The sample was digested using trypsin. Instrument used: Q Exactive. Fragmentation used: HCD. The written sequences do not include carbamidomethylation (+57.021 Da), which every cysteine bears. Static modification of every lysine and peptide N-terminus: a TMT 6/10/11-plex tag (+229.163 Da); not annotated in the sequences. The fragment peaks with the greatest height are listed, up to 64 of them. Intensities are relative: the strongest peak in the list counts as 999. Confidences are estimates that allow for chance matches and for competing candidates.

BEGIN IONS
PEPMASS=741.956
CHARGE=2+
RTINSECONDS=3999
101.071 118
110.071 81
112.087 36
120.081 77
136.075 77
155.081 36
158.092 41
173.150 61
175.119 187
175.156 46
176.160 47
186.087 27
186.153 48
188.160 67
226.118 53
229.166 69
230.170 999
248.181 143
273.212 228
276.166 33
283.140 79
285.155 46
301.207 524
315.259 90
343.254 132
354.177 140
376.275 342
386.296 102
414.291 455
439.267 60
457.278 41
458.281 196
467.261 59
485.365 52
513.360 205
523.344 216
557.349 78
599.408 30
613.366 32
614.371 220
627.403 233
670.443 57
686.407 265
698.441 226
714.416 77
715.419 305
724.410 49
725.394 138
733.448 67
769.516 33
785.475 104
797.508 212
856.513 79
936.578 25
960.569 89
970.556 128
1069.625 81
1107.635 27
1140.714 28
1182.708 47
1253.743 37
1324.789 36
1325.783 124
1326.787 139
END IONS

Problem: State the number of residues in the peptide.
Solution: 9 residues long.

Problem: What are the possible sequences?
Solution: ALVNAVYFK 99%

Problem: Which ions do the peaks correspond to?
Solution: [(230.170, "whole tag"), (301.207, "b1"), (414.291, "b2"), (376.275, "y1"), (686.407, "y3"), (627.403, "b4"), (273.212, "a1"), (698.441, "b5"), (523.344, "y2"), (797.508, "b6"), (513.360, "b3"), (970.556, "y6"), (785.475, "y4"), (386.296, "a2"), (960.569, "b7"), (1069.625, "y7"), (856.513, "y5"), (136.075, "Y immonium"), (120.081, "F immonium"), (733.448, "precursor-NH3++"), (670.443, "a5"), (485.365, "a3"), (1182.708, "y8"), (285.155, "VNA internal"), (158.092, "NA-CO internal"), (769.516, "a6"), (599.408, "a4"), (1107.635, "b8"), (186.087, "NA internal")]

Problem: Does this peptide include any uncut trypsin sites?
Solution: No, none.

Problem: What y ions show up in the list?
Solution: y1, y2, y3, y4, y5, y6, y7 and y8.